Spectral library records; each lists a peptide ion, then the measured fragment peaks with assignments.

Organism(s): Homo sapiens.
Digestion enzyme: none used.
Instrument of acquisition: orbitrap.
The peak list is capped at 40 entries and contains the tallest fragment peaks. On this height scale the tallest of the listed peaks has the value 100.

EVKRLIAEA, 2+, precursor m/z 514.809
84.045	13	E-18 immonium
84.081	12	K-17 immonium
86.097	52	L/I immonium
90.055	22	y1
101.072	22	?
102.055	18	a1
129.103	20	?
136.076	54	?
165.055	14	?
173.092	17	?
180.066	11	?
182.081	50	?
183.113	12	?
201.087	100	y2-18
201.123	41	a2
219.097	11	y2
237.123	21	?
239.103	22	?
247.107	13	?
265.118	22	?
309.157	12	?
318.145	13	?
327.166	11	?
353.181	12	?
385.179	21	?
464.213	10	?
565.261	15	?
682.425	11	?
693.475	36	?
711.474	16	?
721.474	25	b6-18
739.483	20	b6
764.507	33	?
792.505	21	b7-18
800.495	29	y7
810.517	23	b7
893.553	13	?
939.557	17	b8
1010.598	34	?
1028.610	19	precursor
ID confidence: 99%

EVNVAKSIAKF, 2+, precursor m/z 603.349
84.044	7	E-18 immonium
84.082	31	K-17 immonium
86.097	54	L/I immonium
87.056	11	N immonium
102.055	12	a1
110.071	7	?
120.081	24	F immonium
129.102	100	?
136.076	24	?
165.054	4	?
166.086	7	y1
182.081	10	?
183.113	26	?
186.124	14	int. VN-28
200.140	19	int. AK
201.124	76	a2
211.108	13	b2-18
214.118	10	int. VN
218.764	10	?
229.118	13	b2
294.182	18	y2
325.150	25	b3-18
343.160	18	b3
365.219	5	y3
396.224	5	?
400.255	13	int. AKSI
424.216	8	b4-18
453.284	4	?
471.294	11	?
528.345	4	?
565.330	5	y5
599.387	11	?
693.428	5	y6
710.381	5	b7-18
764.471	31	y7
812.509	7	?
863.534	4	y8
910.473	9	?
961.316	6	?
977.575	16	y9
ID confidence: 99%

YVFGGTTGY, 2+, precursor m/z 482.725
74.061	8	T immonium
86.097	7	?
119.050	2	?
120.081	11	F immonium
136.076	100	Y immonium
139.124	2	?
143.156	11	?
147.044	2	?
159.076	6	int. GT
165.055	34	?
182.082	78	y1
185.093	3	?
193.098	27	?
198.087	3	int. GGT-18
205.097	4	int. FG
216.098	2	int. GGT
221.092	2	y2-18
224.104	2	?
235.144	49	a2
239.103	39	y2
242.114	4	?
247.144	2	int. VF
262.119	4	int. FGG
263.139	15	b2
271.108	2	?
281.124	4	?
299.135	5	?
322.140	4	y3-18
340.151	3	y3
363.166	2	int. FGGT
405.179	3	?
428.193	5	?
446.206	5	?
485.215	2	?
503.225	2	?
639.314	2	?
666.290	2	?
689.305	16	?
729.365	2	?
803.350	2	?
ID confidence: 99%

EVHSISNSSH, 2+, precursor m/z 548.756
86.097	3	L/I immonium
102.055	2	a1
110.072	100	H immonium
138.067	2	y1-18
156.077	93	y1
183.113	6	?
201.123	18	a2
211.108	2	b2-18
225.099	16	y2-18
237.134	2	int. VH
243.109	15	y2
257.198	7	?
265.128	2	?
320.171	6	?
330.140	7	y3
338.184	2	a3
348.167	22	b3-18
366.176	24	b3
407.205	2	?
408.192	2	?
417.189	7	?
425.693	5	y8-18^2+
434.699	13	y8^2+
435.199	16	b4-18
444.183	3	y4
453.205	8	b4
530.273	6	?
531.215	21	y5
566.290	2	b5
626.289	4	y6-18
635.314	2	b6-18
644.302	14	y6
677.289	2	?
695.309	7	?
713.317	9	y7-18
731.331	41	y7
868.395	7	y8
887.390	2	?
905.409	2	?
1078.488	7	?
ID confidence: 99%

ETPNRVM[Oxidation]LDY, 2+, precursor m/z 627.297
102.055	6	a1
120.081	9	?
136.076	61	Y immonium
140.071	52	?
158.081	25	?
165.055	30	?
167.081	5	?
182.081	68	y1
185.092	57	?
203.103	49	a2
213.087	27	b2-18
218.760	15	?
229.118	24	int. LD
231.097	22	b2
251.102	14	?
261.126	11	int. M[Oxidation]L
279.096	6	y2-18
297.108	34	y2
307.656	11	?
368.204	6	int. PNR
376.155	5	int. M[Oxidation]LD
580.284	16	b5-18
614.307	13	int. PNRVM[Oxidation]
679.351	19	b6-18
727.389	12	int. PNRVM[Oxidation]L
745.374	9	?
778.423	24	?
826.387	19	b7-18
842.419	100	?
844.396	7	b7
911.477	11	?
926.444	11	y7
929.480	5	?
939.476	5	b8-18
959.499	48	y8-64
960.489	29	?
990.505	13	?
1008.520	5	?
1023.488	99	y8
1054.493	13	b9-18
ID confidence: 99%